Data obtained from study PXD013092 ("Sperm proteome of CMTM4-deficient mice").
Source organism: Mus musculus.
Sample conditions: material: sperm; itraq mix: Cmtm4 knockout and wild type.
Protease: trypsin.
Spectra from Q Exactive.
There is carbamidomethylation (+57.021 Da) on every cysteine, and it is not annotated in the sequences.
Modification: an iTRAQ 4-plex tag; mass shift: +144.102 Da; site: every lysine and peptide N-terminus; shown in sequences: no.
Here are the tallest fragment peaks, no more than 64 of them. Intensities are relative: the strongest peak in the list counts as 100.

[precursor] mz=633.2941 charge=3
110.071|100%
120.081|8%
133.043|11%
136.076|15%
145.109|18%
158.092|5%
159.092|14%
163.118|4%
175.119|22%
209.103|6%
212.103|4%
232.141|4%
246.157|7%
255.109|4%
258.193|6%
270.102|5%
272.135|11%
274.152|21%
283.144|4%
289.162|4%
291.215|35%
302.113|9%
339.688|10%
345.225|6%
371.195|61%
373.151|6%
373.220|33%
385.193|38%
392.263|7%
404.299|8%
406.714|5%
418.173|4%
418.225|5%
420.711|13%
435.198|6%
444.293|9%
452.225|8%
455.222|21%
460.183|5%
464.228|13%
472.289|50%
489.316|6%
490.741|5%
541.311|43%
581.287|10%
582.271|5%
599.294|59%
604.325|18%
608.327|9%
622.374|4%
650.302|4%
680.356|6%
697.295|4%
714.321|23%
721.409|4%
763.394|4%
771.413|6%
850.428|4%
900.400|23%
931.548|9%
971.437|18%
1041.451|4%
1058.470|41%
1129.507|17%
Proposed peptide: EVVCHASAWDFYNR (confidence 0.99)
Modifications: only the fixed ones
Elemental formula: C82[13C]3H120N23[15N]O24S
Calculated mass: 1896.8699 Da
Mass error: -5.0 ppm
Matched intensity: 71%
Bonds covered: 12 of 13
From protein: Angiotensin-converting enzyme (Ace, P09470)
Organism: Mus musculus
Measured neutral mass: 1896.860 Da
Order taken from the database: C4-H5
Fragment assignments: 175.119 [y1], 289.162 [y2], 452.225 [y3], 599.294 [y4], 714.321 [y5], 900.400 [y6], 971.437 [y7], 1058.470 [y8], 1129.507 [y9], 274.152 [b1], 373.220 [b2], 472.289 [b3], 385.193 [b5^2], 420.711 [b6^2], 464.228 [b7^2], 650.302 [b10^2], 158.092 [y1-17], 272.135 [y2-17], 435.198 [y3-17], 581.287 [y4-18], 582.271 [y4-17], 697.295 [y5-17], 1041.451 [y8-17], 455.222 [b7-18^2], 490.741 [b8-18^2], 246.157 [a1], 345.225 [a2], 444.293 [a3], 209.103 [internal HA], 302.113 [internal WD], 373.151 [internal AWD], 460.183 [internal SAWD], 110.071 [imm. H], 120.081 [imm. F], 133.043 [imm. C(cam)], 136.076 [imm. Y], 159.092 [imm. W], 145.109 [tag ion]